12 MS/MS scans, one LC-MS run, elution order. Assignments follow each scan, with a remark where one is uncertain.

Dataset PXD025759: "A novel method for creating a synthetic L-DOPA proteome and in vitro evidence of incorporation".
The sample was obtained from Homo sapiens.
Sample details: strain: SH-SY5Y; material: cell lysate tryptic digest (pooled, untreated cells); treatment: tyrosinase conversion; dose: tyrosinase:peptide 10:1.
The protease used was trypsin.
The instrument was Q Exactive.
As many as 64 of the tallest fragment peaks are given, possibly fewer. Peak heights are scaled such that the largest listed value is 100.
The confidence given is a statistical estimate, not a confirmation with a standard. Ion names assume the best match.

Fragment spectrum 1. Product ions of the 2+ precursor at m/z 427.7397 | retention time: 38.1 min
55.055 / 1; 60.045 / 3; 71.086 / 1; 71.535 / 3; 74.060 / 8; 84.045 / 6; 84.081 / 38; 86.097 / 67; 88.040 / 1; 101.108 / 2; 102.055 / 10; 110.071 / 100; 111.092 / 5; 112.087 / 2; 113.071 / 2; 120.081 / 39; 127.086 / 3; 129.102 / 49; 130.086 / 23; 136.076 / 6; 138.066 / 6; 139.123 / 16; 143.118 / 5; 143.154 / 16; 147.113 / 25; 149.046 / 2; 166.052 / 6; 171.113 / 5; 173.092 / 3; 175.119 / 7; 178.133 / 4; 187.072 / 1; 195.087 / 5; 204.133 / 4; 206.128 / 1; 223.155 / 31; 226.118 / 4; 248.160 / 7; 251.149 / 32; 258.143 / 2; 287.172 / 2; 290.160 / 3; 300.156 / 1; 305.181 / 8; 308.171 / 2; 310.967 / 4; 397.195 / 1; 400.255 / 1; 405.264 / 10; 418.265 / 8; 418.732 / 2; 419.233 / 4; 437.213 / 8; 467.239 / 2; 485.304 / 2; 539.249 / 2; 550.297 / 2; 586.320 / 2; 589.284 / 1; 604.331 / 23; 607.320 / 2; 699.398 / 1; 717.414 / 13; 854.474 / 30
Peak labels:
y1: 147.113
y2: 248.160
y3: 305.181
y4: 418.265
y6: 604.331
y7: 717.414
b2: 251.149
b3: 308.171
b4: 437.213
b5: 550.297
b6: 607.320
y1-H2O: 129.102
y1-NH3: 130.086
y3-H2O: 287.172
y4-H2O: 400.255
y6-H2O: 586.320
y7-H2O: 699.398
b3-H2O: 290.160
a2: 223.155
precursor-H2O++: 418.732
precursor: 854.474
LG-CO internal: 143.118
LG internal: 171.113
GE internal: 187.072
LGE internal: 300.156
imm T: 74.060
imm E-H2O: 84.045
imm K-NH3: 84.081
imm L/I: 86.097
imm K: 101.108
imm E: 102.055
imm H: 110.071
Likeliest peptide: HLGEIGTK, 99%
Formula: C37H63N11O12
Calculated mass: 853.4658 Da
Bond coverage: 7 of 7
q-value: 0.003
Termini: one end was not made by the enzyme

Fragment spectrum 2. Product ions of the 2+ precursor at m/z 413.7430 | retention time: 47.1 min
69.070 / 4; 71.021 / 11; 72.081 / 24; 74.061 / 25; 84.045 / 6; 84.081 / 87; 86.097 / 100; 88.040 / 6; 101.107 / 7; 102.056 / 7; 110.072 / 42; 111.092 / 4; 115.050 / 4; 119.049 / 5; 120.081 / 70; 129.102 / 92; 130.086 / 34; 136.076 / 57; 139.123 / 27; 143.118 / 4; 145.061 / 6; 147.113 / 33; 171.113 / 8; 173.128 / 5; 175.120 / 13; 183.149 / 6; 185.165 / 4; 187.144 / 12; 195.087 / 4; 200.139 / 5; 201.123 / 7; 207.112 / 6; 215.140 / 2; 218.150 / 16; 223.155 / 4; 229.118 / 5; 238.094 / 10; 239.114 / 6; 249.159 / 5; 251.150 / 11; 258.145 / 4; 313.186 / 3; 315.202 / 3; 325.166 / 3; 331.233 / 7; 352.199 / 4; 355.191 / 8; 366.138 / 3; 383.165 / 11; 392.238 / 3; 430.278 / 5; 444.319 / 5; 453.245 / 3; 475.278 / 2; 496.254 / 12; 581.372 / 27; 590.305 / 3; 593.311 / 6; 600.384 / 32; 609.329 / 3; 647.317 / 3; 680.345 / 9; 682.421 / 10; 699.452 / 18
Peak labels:
y1: 147.113
y2: 218.150
y3: 331.233
y4: 444.319
y5: 581.372
y6: 682.421
b1: 145.061
b3: 383.165
b4: 496.254
b5: 609.329
y1-H2O: 129.102
y1-NH3: 130.086
y2-H2O: 200.139
y2-NH3: 201.123
THL internal: 352.199
imm T: 74.061
imm K-NH3: 84.081
imm L/I: 86.097
imm K: 101.107
imm H: 110.072
Likeliest peptide: (carb)-TTHLIAK, 85%
Formula: C36H63N11O11
Calculated mass: 825.4709 Da
Bond coverage: 6 of 6
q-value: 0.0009

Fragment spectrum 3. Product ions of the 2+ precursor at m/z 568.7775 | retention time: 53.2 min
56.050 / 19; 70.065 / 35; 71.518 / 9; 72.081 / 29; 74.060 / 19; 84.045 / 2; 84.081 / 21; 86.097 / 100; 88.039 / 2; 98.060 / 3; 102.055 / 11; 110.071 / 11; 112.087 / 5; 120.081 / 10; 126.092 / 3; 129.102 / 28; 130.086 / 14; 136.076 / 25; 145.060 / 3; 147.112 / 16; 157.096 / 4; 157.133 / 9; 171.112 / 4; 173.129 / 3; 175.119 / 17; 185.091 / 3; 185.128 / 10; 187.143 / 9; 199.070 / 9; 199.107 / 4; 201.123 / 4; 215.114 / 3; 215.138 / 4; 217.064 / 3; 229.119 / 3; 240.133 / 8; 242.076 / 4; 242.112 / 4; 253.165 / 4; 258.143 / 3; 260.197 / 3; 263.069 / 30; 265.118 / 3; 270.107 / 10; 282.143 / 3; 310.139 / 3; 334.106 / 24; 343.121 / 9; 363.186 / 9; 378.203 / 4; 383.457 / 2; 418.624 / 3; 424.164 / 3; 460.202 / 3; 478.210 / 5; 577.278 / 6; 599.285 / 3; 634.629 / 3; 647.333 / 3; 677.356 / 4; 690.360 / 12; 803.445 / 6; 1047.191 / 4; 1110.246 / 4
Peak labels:
y1: 147.112
y3: 363.186
y4: 478.210
y5: 577.278
y6: 690.360
y7: 803.445
b2: 263.069
b3: 334.106
y1-H2O: 129.102
y1-NH3: 130.086
y2-H2O: 258.143
y4-H2O: 460.202
b2-CH4SO: 199.070
b3-CH4SO: 270.107
AI-CO internal: 157.133
AI internal: 185.128
imm V: 72.081
imm E-H2O: 84.045
imm K-NH3: 84.081
imm L/I: 86.097
imm D: 88.039
imm E: 102.055
Likeliest peptide: M(ox)DAIIVDSEK, 99%
Formula: C47H81N11O19S
Calculated mass: 1135.5431 Da
Bond coverage: 7 of 9
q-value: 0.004
Termini: one end was not made by the enzyme

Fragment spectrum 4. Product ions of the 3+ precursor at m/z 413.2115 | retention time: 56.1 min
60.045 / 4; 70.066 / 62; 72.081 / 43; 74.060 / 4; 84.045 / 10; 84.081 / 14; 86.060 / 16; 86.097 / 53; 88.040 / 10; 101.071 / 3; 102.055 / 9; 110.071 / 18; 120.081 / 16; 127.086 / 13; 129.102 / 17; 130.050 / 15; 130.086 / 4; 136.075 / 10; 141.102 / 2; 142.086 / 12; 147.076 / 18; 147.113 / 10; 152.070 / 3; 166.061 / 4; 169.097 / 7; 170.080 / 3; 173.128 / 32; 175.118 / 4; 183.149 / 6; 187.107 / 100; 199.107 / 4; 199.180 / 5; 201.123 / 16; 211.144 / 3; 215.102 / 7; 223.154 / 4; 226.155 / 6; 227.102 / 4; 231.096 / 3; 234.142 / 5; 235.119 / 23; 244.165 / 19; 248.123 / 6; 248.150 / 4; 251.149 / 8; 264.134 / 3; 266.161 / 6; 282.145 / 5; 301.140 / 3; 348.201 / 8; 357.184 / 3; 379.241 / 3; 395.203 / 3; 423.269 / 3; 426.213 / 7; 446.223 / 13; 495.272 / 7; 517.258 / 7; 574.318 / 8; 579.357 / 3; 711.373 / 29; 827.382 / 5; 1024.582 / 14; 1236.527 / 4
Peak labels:
y1: 147.113
y1++: 74.060
y2: 244.165
y3++: 187.107
y5: 517.258
b2: 235.119
b3: 348.201
b4: 495.272
y1-H2O: 129.102
y1-NH3: 130.086
y2-H2O: 226.155
b5-H2O: 574.318
PE-CO internal: 199.107
HI-CO internal: 223.154
PE internal: 227.102
HI internal: 251.149
imm S: 60.045
imm P: 70.066
imm E-H2O: 84.045
imm K-NH3: 84.081
imm L/I: 86.097
imm E: 102.055
imm H: 110.071
imm F: 120.081
Likeliest peptide: PHIFPEGSEPK, 99%
Formula: C57H84N14O17
Calculated mass: 1236.6139 Da
Bond coverage: 7 of 10
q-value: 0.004
Termini: one end was not made by the enzyme

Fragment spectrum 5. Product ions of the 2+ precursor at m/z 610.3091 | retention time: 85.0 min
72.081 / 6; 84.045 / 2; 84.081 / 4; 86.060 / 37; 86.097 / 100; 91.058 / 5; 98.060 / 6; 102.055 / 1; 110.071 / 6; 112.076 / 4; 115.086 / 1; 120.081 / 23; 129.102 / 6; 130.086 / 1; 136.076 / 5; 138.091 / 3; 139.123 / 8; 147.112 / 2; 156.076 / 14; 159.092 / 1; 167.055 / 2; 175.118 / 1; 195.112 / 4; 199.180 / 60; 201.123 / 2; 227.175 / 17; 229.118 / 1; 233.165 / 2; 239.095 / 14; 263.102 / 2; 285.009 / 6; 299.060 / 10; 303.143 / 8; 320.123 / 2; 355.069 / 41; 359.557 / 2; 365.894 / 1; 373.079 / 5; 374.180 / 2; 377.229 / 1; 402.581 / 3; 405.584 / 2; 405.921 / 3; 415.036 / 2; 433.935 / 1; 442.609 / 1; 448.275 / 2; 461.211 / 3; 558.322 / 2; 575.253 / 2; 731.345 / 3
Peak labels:
y1: 156.076
y2: 303.143
y3: 374.180
y4: 461.211
y5: 575.253
y7: 731.345
b2: 227.175
a2: 199.180
FD internal: 263.102
FDG internal: 320.123
imm V: 72.081
imm L/I: 86.097
imm H: 110.071
imm F: 120.081
Likeliest peptide: IIFDGVNSAFH, 85%
Formula: C57H82N14O16
Calculated mass: 1218.6033 Da
Bond coverage: 7 of 10
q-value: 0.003
Termini: one end was not made by the enzyme

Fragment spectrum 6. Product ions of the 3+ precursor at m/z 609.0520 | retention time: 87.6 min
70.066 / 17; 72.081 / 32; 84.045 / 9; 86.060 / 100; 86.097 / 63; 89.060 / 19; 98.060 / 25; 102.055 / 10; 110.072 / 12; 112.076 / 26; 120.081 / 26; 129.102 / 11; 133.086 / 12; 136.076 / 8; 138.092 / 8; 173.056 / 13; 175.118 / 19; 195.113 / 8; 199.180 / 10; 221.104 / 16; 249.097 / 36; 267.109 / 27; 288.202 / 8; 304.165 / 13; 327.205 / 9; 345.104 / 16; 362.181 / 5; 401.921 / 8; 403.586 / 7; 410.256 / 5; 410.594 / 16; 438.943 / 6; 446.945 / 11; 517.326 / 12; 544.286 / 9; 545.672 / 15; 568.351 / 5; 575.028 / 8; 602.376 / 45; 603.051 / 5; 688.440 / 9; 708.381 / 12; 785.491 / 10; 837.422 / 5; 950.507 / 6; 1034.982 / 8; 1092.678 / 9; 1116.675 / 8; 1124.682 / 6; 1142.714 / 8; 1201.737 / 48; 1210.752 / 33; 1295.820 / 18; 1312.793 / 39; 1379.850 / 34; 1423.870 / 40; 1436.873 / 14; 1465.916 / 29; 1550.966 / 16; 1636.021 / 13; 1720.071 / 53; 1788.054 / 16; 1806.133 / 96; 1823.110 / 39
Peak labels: nothing assigned
Likeliest peptide: unknown

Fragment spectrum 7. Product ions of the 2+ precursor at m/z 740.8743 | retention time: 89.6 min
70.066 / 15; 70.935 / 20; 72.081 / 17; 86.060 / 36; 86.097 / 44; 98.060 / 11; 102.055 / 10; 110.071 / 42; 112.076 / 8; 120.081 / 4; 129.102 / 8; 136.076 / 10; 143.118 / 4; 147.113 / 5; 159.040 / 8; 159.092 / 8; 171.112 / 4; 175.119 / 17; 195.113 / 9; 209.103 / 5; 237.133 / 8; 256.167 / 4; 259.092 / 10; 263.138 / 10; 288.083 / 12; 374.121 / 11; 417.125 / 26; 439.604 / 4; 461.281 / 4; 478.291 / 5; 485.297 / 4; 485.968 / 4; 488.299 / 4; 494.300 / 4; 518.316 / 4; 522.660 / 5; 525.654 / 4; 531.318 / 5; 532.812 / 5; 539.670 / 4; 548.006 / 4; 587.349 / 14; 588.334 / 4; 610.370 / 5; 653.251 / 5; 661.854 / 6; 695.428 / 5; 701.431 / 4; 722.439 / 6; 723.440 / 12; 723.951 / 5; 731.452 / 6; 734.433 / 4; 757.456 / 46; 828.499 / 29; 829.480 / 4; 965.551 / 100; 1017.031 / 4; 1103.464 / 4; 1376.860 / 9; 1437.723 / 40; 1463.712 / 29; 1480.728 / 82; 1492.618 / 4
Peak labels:
y1: 175.119
y5: 587.349
y7: 757.456
y8: 828.499
y9: 965.551
y10++: 532.812
y12++: 661.854
b1: 159.040
b2: 288.083
b3: 417.125
b5: 653.251
y11-H2O++: 588.334
precursor: 1480.728
GL-CO internal: 143.118
GL internal: 171.112
HA internal: 209.103
VH internal: 237.133
EE internal: 259.092
imm V: 72.081
imm L/I: 86.097
imm E: 102.055
imm H: 110.071
Likeliest peptide: (carb)-DEEVHAGLGELLR, 75%

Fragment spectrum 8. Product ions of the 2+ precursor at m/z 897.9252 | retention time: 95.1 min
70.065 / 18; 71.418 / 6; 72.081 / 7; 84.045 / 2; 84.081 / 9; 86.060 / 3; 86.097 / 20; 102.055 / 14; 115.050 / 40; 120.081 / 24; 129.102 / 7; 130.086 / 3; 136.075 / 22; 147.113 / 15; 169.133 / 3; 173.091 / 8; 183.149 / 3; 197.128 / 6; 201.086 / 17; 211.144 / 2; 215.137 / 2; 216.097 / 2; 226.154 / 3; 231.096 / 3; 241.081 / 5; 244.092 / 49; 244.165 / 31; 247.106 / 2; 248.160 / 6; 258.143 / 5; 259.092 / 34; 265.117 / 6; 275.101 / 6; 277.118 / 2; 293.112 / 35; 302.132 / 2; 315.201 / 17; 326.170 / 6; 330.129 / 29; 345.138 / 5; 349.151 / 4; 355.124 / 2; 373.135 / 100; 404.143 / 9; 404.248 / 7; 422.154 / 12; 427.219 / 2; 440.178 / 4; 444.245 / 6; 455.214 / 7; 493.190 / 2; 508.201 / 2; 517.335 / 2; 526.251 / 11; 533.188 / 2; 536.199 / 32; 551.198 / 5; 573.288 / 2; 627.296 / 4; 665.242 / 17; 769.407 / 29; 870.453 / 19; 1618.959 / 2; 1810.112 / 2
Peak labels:
y1: 147.113
y2: 244.165
y3: 315.201
y4: 444.245
y5: 573.288
y7: 769.407
y8: 870.453
b1: 115.050
b2: 244.092
b3: 373.135
b4: 536.199
b5: 665.242
y1-H2O: 129.102
y1-NH3: 130.086
y2-H2O: 226.154
y4-NH3: 427.219
b3-H2O: 355.124
a2: 216.097
a3: 345.138
a4: 508.201
PV-CO internal: 169.133
EA-CO internal: 173.091
PV internal: 197.128
EA internal: 201.086
LT internal: 215.137
EE-CO internal: 231.096
EE-H2O internal: 241.081
EE internal: 259.092
EY-CO internal: 265.117
EY-H2O internal: 275.101
EF internal: 277.118
EY internal: 293.112
PVE internal: 326.170
EEA internal: 330.129
EEY-H2O internal: 404.143
EEY internal: 422.154
YEF internal: 440.178
PVEE internal: 455.214
PVEEA internal: 526.251
EEYE internal: 551.198
imm P: 70.065
imm V: 72.081
imm E-H2O: 84.045
imm K-NH3: 84.081
imm L/I: 86.097
imm E: 102.055
imm F: 120.081
imm Y: 136.075
Likeliest peptide: (carb)-AEEYEFLTPVEEAPK, 90%
Formula: C81H119N17O29
Calculated mass: 1793.8360 Da
Bond coverage: 12 of 14
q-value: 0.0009

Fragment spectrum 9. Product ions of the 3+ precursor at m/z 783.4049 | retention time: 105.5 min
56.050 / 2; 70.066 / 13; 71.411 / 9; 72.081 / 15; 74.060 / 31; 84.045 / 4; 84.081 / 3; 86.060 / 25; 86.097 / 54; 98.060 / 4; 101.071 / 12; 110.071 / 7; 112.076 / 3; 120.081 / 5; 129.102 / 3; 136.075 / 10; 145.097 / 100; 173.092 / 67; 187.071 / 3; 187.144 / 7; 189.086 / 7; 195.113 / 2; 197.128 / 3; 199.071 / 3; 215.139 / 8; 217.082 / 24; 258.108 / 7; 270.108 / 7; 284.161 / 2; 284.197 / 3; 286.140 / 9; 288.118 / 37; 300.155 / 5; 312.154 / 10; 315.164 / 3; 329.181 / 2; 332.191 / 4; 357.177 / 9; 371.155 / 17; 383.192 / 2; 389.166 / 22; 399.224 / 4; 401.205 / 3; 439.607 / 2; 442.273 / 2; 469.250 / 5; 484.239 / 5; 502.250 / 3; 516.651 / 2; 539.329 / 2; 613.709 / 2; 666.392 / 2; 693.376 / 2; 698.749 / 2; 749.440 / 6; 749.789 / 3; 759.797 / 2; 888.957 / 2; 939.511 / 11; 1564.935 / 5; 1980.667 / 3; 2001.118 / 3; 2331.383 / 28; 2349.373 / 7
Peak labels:
y1++: 74.060
y3: 332.191
y4: 469.250
b2: 173.092
b3: 288.118
b4: 389.166
b5: 502.250
y1-H2O: 129.102
y3-NH3: 315.164
b3-H2O: 270.108
b4-H2O: 371.155
b5-H2O: 484.239
a2: 145.097
AD internal: 187.071
TL-CO internal: 187.144
DT-CO internal: 189.086
TL-H2O internal: 197.128
DT-H2O internal: 199.071
TL internal: 215.139
DT internal: 217.082
ADA internal: 258.108
AVL internal: 284.197
DAV internal: 286.140
LAD internal: 300.155
ADAV internal: 357.177
DAVL internal: 399.224
ADTL internal: 401.205
imm V: 72.081
imm Q-NH3: 84.045
imm K-NH3: 84.081
imm L/I: 86.097
imm Q: 101.071
imm H: 110.071
Likeliest peptide: TADTLADAVLITTAHAWQHQGK, 90%
Formula: C103H162N30O33
Calculated mass: 2347.1921 Da
Bond coverage: 7 of 21
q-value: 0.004
Termini: one end was not made by the enzyme

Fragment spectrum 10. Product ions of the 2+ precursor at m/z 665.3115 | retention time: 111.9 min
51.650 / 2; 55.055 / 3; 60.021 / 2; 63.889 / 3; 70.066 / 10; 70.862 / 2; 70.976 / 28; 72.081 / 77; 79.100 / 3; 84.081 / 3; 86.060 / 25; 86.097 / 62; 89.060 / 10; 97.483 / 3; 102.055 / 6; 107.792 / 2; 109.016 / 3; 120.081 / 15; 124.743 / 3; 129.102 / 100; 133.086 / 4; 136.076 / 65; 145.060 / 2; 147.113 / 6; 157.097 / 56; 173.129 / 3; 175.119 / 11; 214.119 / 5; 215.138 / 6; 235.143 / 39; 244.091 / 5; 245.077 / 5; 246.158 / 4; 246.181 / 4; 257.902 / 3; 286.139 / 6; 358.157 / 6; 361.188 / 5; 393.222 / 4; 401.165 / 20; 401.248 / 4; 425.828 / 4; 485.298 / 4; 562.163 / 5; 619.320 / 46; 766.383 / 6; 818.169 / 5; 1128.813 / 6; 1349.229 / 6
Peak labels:
y1: 175.119
y2: 246.158
y3: 393.222
y5: 619.320
y6: 766.383
b1: 157.097
b2: 286.139
b3: 401.165
a1: 129.102
ED internal: 245.077
imm P: 70.066
imm L/I: 86.097
imm E: 102.055
imm F: 120.081
imm Y: 136.076
Likeliest peptide: (carb)-IEDYFPEFAR, 90%
Formula: C62H84N14O19
Calculated mass: 1328.6037 Da
Bond coverage: 8 of 9
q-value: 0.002

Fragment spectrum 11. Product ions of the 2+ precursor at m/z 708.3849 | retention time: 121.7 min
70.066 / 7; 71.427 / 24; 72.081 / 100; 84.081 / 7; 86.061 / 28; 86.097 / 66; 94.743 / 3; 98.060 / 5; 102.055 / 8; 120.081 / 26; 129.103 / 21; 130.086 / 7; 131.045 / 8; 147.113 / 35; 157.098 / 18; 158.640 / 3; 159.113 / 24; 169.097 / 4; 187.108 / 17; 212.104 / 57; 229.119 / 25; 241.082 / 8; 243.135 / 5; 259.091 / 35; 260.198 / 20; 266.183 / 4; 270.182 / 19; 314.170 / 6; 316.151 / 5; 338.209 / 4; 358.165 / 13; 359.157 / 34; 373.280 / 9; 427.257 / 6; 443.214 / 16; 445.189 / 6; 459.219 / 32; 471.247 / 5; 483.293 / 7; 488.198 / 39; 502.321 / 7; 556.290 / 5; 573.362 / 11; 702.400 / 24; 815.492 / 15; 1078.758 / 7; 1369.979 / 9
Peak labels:
y1: 147.113
y2: 260.198
y3: 373.280
y4: 502.321
y5: 573.362
y6: 702.400
y7: 815.492
b1: 131.045
b3: 359.157
b4: 488.198
y1-H2O: 129.103
y1-NH3: 130.086
b2-H2O: 212.104
VE internal: 229.119
EE-H2O internal: 241.082
EL internal: 243.135
EE internal: 259.091
LEA internal: 314.170
LLEA internal: 427.257
LEAE internal: 443.214
VEEL internal: 471.247
imm V: 72.081
imm K-NH3: 84.081
imm L/I: 86.097
imm E: 102.055
Likeliest peptide: (carb)-SVEELLEAELLK, 85%
Formula: C62H106N14O23
Calculated mass: 1414.7555 Da
Bond coverage: 10 of 11
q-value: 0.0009

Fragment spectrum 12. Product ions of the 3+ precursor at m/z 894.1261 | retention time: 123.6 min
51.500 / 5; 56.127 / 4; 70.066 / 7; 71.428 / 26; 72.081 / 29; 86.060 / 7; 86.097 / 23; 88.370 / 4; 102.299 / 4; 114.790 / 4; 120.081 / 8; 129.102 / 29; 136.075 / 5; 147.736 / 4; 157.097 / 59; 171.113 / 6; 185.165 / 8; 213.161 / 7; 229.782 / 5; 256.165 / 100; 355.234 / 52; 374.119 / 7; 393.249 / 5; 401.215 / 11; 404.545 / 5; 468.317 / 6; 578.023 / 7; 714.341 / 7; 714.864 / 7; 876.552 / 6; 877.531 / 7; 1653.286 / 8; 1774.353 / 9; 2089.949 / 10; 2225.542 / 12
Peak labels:
y3: 401.215
b1: 157.097
b2: 256.165
b3: 355.234
b4: 468.317
a1: 129.102
GI internal: 171.113
VL-CO internal: 185.165
VL internal: 213.161
DEE internal: 374.119
imm P: 70.066
imm V: 72.081
imm L/I: 86.097
Likeliest peptide: (carb)-LVVLDEELEGISPDELKDELPER, 40%